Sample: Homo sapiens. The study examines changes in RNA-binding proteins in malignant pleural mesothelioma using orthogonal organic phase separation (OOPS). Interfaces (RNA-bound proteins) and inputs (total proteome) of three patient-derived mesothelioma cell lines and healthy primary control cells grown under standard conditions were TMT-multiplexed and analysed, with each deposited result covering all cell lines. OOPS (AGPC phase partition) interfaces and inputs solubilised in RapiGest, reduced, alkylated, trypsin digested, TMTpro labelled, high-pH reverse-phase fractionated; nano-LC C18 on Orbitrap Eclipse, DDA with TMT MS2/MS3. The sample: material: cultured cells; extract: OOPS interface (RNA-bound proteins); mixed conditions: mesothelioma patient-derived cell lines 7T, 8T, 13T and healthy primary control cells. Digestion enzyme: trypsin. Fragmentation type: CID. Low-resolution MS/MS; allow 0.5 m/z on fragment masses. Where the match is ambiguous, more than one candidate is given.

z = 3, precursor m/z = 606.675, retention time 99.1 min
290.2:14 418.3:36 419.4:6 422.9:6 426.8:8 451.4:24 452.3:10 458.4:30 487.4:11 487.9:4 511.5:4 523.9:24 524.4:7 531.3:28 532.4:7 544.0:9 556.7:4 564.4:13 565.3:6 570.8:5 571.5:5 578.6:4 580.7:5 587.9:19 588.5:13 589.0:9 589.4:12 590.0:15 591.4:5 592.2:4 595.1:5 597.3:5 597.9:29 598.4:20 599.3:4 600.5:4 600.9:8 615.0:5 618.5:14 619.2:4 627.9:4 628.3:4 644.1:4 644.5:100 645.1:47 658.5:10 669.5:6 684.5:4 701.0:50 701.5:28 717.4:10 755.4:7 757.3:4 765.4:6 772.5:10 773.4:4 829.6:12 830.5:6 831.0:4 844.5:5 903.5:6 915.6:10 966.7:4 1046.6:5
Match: [TMTpro]-ISLPEAMQLLQDR
Probability correct: 0.99
Calculated mass: 1817.0042 Da | Backbone bonds with an ion: 8 of 12 | Taxon: Homo sapiens | Measured neutral mass: 1817.003 Da
What each peak is: 290.2 y2 | 418.3 y3 | 531.3 y4 | 644.5 y5 | 772.5 y6 | 903.5 y7 | 487.9 y8(2+) | 618.5 b3 | 844.5 b5 | 915.6 b6 | 458.4 b6(2+) | 1046.6 b7 | 523.9 b7(2+) | 587.9 b8(2+) | 487.4 b2-H2O | 701.0 y12(2+) or b10(2+) | 419.4 y3 M+1 | 532.4 y4 M+1 | 773.4 y6 M+1